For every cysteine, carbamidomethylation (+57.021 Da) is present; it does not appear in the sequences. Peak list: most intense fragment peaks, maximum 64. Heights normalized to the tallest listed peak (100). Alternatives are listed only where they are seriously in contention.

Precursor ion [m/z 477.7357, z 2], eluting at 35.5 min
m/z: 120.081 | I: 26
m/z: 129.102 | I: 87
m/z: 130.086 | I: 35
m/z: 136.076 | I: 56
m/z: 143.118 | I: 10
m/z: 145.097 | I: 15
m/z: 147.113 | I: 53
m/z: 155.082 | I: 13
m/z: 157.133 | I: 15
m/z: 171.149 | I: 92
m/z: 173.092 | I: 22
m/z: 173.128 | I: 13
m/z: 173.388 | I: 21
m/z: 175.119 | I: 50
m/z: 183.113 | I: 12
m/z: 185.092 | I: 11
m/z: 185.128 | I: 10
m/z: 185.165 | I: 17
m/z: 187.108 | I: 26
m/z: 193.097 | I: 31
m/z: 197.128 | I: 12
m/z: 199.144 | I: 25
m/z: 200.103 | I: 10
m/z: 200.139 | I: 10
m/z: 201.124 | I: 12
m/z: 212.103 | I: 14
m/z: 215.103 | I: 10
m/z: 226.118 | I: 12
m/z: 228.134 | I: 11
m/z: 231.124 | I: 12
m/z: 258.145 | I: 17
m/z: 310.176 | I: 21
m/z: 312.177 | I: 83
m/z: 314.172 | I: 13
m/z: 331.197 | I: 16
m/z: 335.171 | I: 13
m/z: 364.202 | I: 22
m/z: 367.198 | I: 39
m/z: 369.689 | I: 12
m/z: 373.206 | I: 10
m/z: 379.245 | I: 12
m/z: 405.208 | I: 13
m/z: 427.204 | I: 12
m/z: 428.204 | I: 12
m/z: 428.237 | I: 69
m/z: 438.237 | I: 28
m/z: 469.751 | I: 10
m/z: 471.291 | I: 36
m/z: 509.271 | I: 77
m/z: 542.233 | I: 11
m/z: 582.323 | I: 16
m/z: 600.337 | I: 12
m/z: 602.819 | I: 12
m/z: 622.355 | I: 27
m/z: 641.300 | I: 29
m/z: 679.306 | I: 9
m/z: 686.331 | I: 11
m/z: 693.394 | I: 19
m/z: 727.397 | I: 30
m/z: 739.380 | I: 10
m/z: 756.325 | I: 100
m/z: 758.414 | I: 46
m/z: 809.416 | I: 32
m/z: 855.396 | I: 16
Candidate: VVDVDDHR (firm)
Chemical formula: C39H63N13O15
Monoisotopic mass: 953.4567 Da
Error: +0.2 ppm
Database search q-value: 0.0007
Observed mass: 953.457 Da
Annotation:
175.119  y1
312.177  y2
427.204  y3
542.233  y4
641.300  y5
756.325  y6
855.396  y7
428.204  y7^2
199.144  b2
314.172  b3
171.149  a2

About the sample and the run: Sample conditions: organism: human gut microbiota; material: fecal microbes (stool). The digesting enzyme was trypsin. Fragmentation by HCD; spectra measured on Orbitrap Fusion.